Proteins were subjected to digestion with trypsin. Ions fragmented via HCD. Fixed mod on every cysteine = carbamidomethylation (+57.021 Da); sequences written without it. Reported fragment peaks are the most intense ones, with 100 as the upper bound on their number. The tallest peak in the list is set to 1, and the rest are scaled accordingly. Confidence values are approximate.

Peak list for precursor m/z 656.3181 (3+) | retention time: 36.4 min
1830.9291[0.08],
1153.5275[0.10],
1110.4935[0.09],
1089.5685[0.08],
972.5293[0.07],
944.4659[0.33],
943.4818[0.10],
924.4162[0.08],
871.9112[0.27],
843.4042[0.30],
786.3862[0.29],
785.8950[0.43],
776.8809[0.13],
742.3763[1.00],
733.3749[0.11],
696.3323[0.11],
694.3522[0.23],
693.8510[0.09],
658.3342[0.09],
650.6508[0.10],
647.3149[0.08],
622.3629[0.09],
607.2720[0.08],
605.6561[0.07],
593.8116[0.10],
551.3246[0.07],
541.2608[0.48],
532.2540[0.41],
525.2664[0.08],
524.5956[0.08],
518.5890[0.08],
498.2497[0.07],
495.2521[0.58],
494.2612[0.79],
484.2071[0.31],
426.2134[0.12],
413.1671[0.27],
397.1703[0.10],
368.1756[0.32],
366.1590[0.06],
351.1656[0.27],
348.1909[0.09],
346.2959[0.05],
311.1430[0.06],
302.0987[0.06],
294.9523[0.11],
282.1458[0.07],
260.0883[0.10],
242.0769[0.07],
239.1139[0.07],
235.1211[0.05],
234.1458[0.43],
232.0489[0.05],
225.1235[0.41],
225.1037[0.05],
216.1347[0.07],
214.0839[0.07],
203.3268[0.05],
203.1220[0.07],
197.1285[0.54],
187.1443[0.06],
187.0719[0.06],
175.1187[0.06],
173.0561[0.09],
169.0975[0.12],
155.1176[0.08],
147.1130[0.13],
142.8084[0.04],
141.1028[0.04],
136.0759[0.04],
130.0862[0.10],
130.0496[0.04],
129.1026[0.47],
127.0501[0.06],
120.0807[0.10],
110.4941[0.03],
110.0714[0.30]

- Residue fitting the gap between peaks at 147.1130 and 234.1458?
  Peak-to-peak difference 87.0328; matches serine (S), residue mass 87.0320.

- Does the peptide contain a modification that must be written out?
  Yes, the peptide bears cyclisation to pyroglutamate on the N-terminus.

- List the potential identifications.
  [-17.0265]-QLGDSPAEDKSSFKPYSK
Match confidence: high

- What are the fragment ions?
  [(120.0807, "Imm-F"), (129.1026, "y1-H2O"), (130.0862, "y1-NH3"), (136.0759, "Imm-Y"), (141.1028, "internal PA-CO"), (147.1130, "y1"), (169.0975, "internal PA"), (173.0561, "internal GD"), (197.1285, "a2"), (216.1347, "y2-H2O"), (225.1235, "b2"), (234.1458, "y2"), (242.0769, "internal GDS-H2O"), (260.0883, "internal GDS"), (282.1458, "b3"), (397.1703, "b4"), (413.1671, "internal PAED"), (484.2071, "b5"), (494.2612, "y4"), (541.2608, "internal PAEDK"), (593.8116, "y10²⁺"), (622.3629, "y5"), (650.6508, "prec-NH3³⁺"), (658.3342, "y11²⁺"), (693.8510, "y12²⁺"), (733.3749, "y13-H2O²⁺"), (742.3763, "y13²⁺"), (776.8809, "b15-H2O²⁺"), (785.8950, "y14²⁺"), (843.4042, "y15²⁺"), (871.9112, "y16²⁺"), (943.4818, "y8")]

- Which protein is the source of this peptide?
  Zinc finger protein 703 (ZNF703, Q9H7S9), residues 142 to 159.

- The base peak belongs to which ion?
  The m/z 742.3763 peak is y13²⁺, meaning the last 13 residues (PAEDKSSFKPYSK), charge 2+.

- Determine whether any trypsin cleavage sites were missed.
  1 missed, following K10.